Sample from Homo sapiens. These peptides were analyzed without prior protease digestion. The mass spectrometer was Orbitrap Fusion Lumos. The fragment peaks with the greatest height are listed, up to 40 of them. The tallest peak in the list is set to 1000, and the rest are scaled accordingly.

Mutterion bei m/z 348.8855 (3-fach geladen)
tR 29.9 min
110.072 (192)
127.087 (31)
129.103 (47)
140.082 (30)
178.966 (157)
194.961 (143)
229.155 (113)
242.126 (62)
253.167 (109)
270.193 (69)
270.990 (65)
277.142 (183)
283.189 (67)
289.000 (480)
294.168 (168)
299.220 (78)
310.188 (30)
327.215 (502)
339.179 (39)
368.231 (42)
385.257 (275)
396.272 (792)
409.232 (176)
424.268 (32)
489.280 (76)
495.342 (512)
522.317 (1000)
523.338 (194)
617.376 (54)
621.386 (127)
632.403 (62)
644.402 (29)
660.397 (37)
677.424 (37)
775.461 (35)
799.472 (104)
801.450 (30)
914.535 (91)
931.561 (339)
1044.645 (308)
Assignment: LRPGVHRPL [possible]; else LRPGVRHPL [unlikely]
Two adjacent residues could be the other way round.
Peak labels (top candidate): {"110.072": "immonium H", "127.087": "b2-NH3++", "229.155": "y2+", "253.167": "b2-NH3+", "270.193": "b2+", "294.168": "HR internal", "368.231": "y3-NH3+", "385.257": "y3+", "396.272": "a4+", "424.268": "b4+", "495.342": "a5+", "522.317": "y4+", "523.338": "b5+", "621.386": "y5+", "632.403": "a6+", "660.397": "b6+", "775.461": "y7+", "799.472": "b7-NH3+", "914.535": "y8-NH3+", "931.561": "y8+", "1044.645": "prec+"}